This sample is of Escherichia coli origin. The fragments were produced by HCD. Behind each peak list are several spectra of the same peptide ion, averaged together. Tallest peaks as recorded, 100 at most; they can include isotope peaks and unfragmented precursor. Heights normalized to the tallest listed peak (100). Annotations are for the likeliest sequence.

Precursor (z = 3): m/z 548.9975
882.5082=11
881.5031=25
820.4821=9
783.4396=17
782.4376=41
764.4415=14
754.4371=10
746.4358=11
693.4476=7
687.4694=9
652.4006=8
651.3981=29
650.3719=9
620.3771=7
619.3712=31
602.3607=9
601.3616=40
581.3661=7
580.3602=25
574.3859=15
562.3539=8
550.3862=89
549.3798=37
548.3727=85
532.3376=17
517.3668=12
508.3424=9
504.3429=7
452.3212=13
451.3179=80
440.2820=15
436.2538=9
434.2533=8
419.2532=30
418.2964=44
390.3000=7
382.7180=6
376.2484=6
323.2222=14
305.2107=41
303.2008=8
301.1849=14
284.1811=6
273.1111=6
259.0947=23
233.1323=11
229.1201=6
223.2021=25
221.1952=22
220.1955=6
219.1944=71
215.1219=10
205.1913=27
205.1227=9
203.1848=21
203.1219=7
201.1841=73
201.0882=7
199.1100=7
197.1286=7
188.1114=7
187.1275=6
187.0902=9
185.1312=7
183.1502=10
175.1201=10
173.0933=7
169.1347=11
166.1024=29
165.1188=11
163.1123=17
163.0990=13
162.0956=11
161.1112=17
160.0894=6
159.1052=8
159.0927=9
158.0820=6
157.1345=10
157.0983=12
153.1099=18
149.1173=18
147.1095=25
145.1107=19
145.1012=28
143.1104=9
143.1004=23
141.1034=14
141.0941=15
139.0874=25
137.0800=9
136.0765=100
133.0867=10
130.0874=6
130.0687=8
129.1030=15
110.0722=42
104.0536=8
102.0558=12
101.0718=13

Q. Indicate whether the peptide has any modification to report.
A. Yes - an iTRAQ 8-plex tag on the N-terminus and an iTRAQ 8-plex tag on K9.

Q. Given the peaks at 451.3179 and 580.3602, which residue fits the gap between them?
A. Gap 129.0423: glutamate (E), residue mass 129.0426.

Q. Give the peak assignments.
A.
| m/z | ion |
|---|---|
| 451.32 | y1 +K[iTRAQ8plex] |
| 580.36 | y2 +E |
| 651.40 | y3 +A |
| 419.25 | b1 +[iTRAQ8plex]-N |
| 532.34 | b2 +L |
| 619.37 | b3 +S |
| 782.44 | b4 +Y |
| 881.50 | b5 +V |
| 562.35 | y2-H2O |
| 601.36 | b3-H2O |
| 504.34 | a2 |
| 754.44 | a4 |
| 102.06 | imm(E) |
| 136.08 | imm(Y) |
| 305.21 | intact tag |
| 137.08 | imm(Y) iso1 |
| 452.32 | y1 iso1 |
| 581.37 | y2 iso1 |
| 602.36 | b3-H2O iso1 |
| 620.38 | b3 iso1 |
| 652.40 | y3 iso1 |
| 783.44 | b4 iso1 |
| 882.51 | b5 iso1 |

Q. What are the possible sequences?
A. [iTRAQ8plex]-NLSYVLAEK[iTRAQ8plex] (confidence 99%)

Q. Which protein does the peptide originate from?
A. Uncharacterized HTH-type transcriptional regulator YieP (yieP, P31475), residues 13 to 21.

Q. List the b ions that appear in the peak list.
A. b1, b2, b3, b4 and b5.